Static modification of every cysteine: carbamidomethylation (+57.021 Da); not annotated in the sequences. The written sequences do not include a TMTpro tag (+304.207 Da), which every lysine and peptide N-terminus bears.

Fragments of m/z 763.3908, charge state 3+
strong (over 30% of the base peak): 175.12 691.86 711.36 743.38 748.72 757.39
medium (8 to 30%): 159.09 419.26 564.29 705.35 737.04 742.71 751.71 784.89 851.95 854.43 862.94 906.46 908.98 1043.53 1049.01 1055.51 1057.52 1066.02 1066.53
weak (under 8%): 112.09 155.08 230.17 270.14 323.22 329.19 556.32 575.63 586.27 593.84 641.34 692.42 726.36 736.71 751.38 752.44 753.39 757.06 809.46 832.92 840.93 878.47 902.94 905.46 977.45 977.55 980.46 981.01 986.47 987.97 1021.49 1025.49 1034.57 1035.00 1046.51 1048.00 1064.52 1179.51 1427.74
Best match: unknown
Measured neutral mass: 2287.151 Da

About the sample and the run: Derived from Homo sapiens. The sample was digested using trypsin. Acquired on Orbitrap Exploris 480 with HCD.